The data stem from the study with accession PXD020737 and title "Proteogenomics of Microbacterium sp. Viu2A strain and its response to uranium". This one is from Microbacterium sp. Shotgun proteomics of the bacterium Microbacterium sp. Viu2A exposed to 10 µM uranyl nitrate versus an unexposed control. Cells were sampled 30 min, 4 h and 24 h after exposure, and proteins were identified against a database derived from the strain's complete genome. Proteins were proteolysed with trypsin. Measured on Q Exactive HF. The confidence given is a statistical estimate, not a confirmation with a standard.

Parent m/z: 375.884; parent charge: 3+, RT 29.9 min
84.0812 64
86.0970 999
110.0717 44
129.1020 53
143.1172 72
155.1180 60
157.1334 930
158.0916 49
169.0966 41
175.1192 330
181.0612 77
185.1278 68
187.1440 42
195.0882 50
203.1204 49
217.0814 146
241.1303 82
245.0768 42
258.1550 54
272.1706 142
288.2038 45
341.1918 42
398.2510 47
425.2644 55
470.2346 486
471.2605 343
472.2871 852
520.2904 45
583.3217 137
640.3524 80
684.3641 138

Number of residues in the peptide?
10 residues in total.

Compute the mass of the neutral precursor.
M = (m/z − 1.00728) × 3 = 1124.630 Da.

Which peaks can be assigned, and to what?
175.12: y1 +R; 288.20: y2 +L; 472.29: y4 +PS; 684.36: y6 +PD; 471.26: y8++ +TR; 185.13: b2 +AI; 158.09: y1-NH3; 157.13: a2; 258.16: int TR; 470.23: int TRPD; 86.10: imm L/I

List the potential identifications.
AITRPDPSLR
Match probability: 99%
Next best: -

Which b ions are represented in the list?
b2.

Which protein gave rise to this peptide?
Dihydroorotate dehydrogenase (quinone) (pyrD, A0AAD3X5C2, Microbacterium maritypicum), residues 40 to 49; it is shared, with other genes numbering 1.

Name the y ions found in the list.
y1, y2, y4, y6 and y8.